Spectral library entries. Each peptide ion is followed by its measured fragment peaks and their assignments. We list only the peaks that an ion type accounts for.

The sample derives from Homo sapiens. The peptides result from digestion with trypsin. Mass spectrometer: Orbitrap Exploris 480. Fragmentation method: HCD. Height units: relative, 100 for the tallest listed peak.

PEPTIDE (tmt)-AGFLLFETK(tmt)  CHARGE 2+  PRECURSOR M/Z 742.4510
230.170 <100%> tag ion
505.298 <52%> b3
120.081 <52%> immonium F
618.381 <50%> b4
376.276 <49%> y1
731.465 <38%> b5
753.434 <35%> y4
866.520 <23%> y5
301.207 <21%> b1
979.601 <19%> y6
606.369 <18%> y3
1007.584 <18%> b7
358.227 <18%> b2
273.212 <15%> a1
588.353 <14%> y3-H2O
878.538 <14%> b6
590.388 <13%> a4
1183.688 <11%> y8
1108.627 <6%> b8
Posterior probability: 0.99

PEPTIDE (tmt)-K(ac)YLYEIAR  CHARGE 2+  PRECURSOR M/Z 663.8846
968.529 <100%> b5
175.119 <82%> y1
676.423 <78%> b3
927.492 <56%> y7
563.339 <52%> b2
839.485 <49%> b4
400.275 <47%> b1
230.170 <42%> tag ion
136.076 <35%> immonium Y
359.240 <33%> y3
229.129 <20%> y2-NH3
372.280 <20%> a1
764.429 <19%> y6
158.092 <18%> y1-NH3
940.535 <16%> a5
1081.616 <15%> b6
246.156 <15%> y2
293.113 <14%> int YE
651.343 <13%> y5
406.196 <11%> int LYE
648.427 <10%> a3
569.259 <10%> int YLYE
277.155 <10%> int YL
112.087 <9%> immonium R-NH3
535.345 <8%> a2
342.212 <8%> y3-NH3
488.282 <6%> y4
Posterior probability: 0.90

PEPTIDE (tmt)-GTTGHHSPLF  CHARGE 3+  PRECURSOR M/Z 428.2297
120.081 <100%> immonium F
110.071 <94%> immonium H
683.367 <73%> b5
454.232 <58%> b7++
166.086 <46%> y1
445.227 <34%> b7-H2O++
655.371 <33%> a5
410.716 <28%> b6++
546.307 <24%> b4
225.098 <16%> int HS
230.170 <13%> tag ion
502.759 <11%> b8++
401.711 <8%> b6-H2O++
322.152 <7%> int HSP
388.239 <6%> b2
493.753 <6%> b8-H2O++
207.088 <5%> int HS-H2O
489.287 <3%> b3
Posterior probability: 0.99

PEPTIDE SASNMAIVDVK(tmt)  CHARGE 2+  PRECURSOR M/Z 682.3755
689.439 <100%> y4
475.344 <100%> y2
230.170 <97%> tag ion
376.276 <81%> y1
590.371 <74%> y3
802.525 <61%> y5
873.565 <43%> y6
159.076 <29%> b2
202.082 <24%> int SN
333.122 <15%> int SNM
491.190 <13%> b5
342.144 <13%> b4-H2O
474.166 <11%> b5-NH3
545.201 <10%> b6-NH3
343.123 <9%> b4-NH3
404.161 <9%> int ASNM
228.098 <9%> b3-H2O
360.150 <9%> b4
473.181 <9%> b5-H2O
Posterior probability: 0.99